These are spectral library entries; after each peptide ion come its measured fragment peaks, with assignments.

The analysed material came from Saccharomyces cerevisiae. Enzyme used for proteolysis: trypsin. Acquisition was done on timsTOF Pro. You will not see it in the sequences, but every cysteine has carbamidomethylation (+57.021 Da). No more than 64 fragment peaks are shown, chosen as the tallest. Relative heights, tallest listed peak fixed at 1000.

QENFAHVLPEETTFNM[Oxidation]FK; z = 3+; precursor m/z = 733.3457
[231.151, 15]
[328.191, 14]
[356.148, 77]
[402.184, 17] y6(2+)
[404.690, 22] b7-18(2+)
[421.702, 15]
[439.179, 20]
[452.711, 15] y7(2+)
[458.184, 16]
[461.234, 41] b8-18(2+)
[470.716, 21]
[499.710, 16]
[510.748, 38]
[511.895, 17]
[517.239, 16] y8(2+)
[518.765, 51] b9(2+)
[521.222, 16]
[555.257, 69] y4
[590.252, 34] b5
[600.944, 22]
[603.455, 15]
[608.885, 16]
[620.802, 16]
[621.286, 18] y10-18(2+)
[621.788, 22] y10-18(2+) isotope
[626.277, 14]
[633.810, 14]
[677.327, 23]
[683.379, 20]
[686.817, 21] y11(2+)
[687.327, 92]
[698.337, 22] b12(2+)
[702.325, 124] y5
[703.309, 24]
[706.345, 15]
[709.306, 55] b6-18
[711.289, 19]
[727.310, 23] b6
[731.350, 24]
[748.855, 17] b13(2+)
[803.369, 140] y6
[806.386, 17]
[809.356, 31] b7-17
[819.339, 22]
[826.381, 116] b7
[893.451, 28]
[904.433, 25] y7
[905.409, 20]
[906.425, 24]
[921.459, 107] b8-18
[922.445, 232] b8-17
[939.471, 87] b8
[939.475, 94]
[953.430, 16]
[970.967, 45] y16(2+)
[989.477, 15]
[1026.458, 18] b17(2+)
[1195.571, 38]
[1259.561, 538] y10
[1294.599, 69] b11
[2064.908, 30]
[2161.973, 59]
[2180.000, 335]
[2198.016, 1000] precursor
Match confidence: secure, 99%

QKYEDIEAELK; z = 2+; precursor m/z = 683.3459
[239.142, 26]
[239.150, 25] b2-18
[240.128, 11]
[299.171, 11]
[310.177, 19]
[371.178, 20]
[375.203, 38]
[385.183, 20]
[403.196, 56] b3-17
[409.146, 12]
[419.201, 11]
[420.226, 27] b3
[460.279, 25] y4
[487.201, 20] int(EDIE)
[516.217, 12]
[532.240, 38] b4-17
[545.247, 13] b9-17(2+)
[557.783, 30]
[559.797, 12]
[589.316, 66] y5
[601.261, 13]
[615.351, 11]
[619.319, 60] y10(2+)
[621.788, 15]
[631.784, 11]
[640.347, 11]
[647.265, 14] b5-17
[665.830, 48]
[685.317, 15]
[685.868, 12]
[702.401, 33] y6
[760.349, 13] b6-17
[794.301, 12]
[817.434, 35] y7
[870.439, 26]
[946.467, 74] y8
[959.431, 17] b8-18
[976.394, 11]
[1109.535, 54] y9
[1217.564, 11]
[1347.664, 1000]
[1365.681, 702] precursor
Match confidence: secure, 99%

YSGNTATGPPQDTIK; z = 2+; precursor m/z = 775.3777
[251.103, 90] b2
[255.111, 36]
[256.090, 44]
[342.141, 23]
[347.169, 18]
[370.170, 23]
[394.169, 22] a4
[405.140, 26] b4-17
[422.163, 22] b4
[474.327, 27]
[478.195, 52]
[507.210, 19]
[523.211, 101] b5
[524.231, 24]
[534.279, 32]
[569.311, 39]
[576.238, 73] b6-18
[578.220, 28]
[582.282, 22]
[586.320, 28] y5-18
[594.248, 28] b6
[595.256, 32]
[604.318, 21] y5
[605.330, 24]
[612.818, 22] y12-18(2+)
[613.805, 19]
[638.314, 31]
[649.208, 17]
[650.341, 21] y13(2+)
[651.289, 20]
[651.322, 21]
[652.328, 35] int(PPQDTI)
[667.300, 43]
[677.331, 53]
[678.272, 43] b7-17
[686.842, 41]
[695.313, 28]
[701.378, 48] y6
[703.392, 21]
[709.354, 21]
[713.379, 25]
[717.282, 88]
[734.302, 24] b8-18
[735.289, 22] b8-17
[736.267, 20]
[742.837, 23]
[748.409, 22]
[752.270, 17]
[752.318, 20] b8
[753.855, 25]
[766.368, 27] precursor-18(2+)
[766.456, 27]
[766.872, 139] precursor-17(2+)
[786.340, 29]
[796.273, 26]
[798.405, 41]
[798.431, 209] y7
[832.350, 17] b9-17
[855.459, 136] y8
[912.470, 34]
[956.483, 69]
[956.510, 25] y9
[1027.497, 22]
[1549.747, 1000] precursor
Match confidence: secure, 99%

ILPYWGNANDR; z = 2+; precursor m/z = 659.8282
[215.138, 22]
[227.177, 47] b2
[233.128, 95]
[261.119, 75]
[318.141, 24]
[324.228, 20] b3
[340.224, 23]
[353.217, 25]
[377.143, 28]
[389.238, 27]
[414.153, 28]
[429.188, 55] int(WGNA)
[431.681, 24]
[440.718, 25]
[447.198, 53] int(PYW)
[448.207, 38]
[455.226, 24]
[475.226, 58] y4
[485.309, 28]
[487.290, 21] b4
[495.760, 23]
[498.713, 27]
[504.219, 25] int(PYWG)
[524.249, 21]
[534.206, 22]
[537.738, 73] y9-18(2+)
[545.199, 22]
[546.746, 1000] y9(2+)
[549.287, 38]
[557.296, 24]
[569.296, 24]
[589.266, 27] y5
[601.234, 26]
[603.270, 37]
[603.292, 114] y10(2+)
[608.292, 21]
[609.307, 23]
[630.318, 20]
[643.822, 24]
[644.830, 32]
[646.289, 674] y6
[650.837, 33]
[651.343, 44]
[705.378, 22]
[706.265, 21]
[761.406, 43]
[776.289, 23]
[802.339, 27]
[815.344, 46] y7-17
[818.474, 23]
[820.417, 26]
[832.343, 41]
[832.365, 483] y7
[844.434, 20] b7
[862.467, 21]
[884.465, 28]
[935.456, 25]
[995.426, 50] y8
[1060.578, 34]
[1092.483, 129] y9
[1093.486, 974]
[1117.559, 74]
[1173.662, 23]
[1318.676, 386]
Match confidence: secure, 99%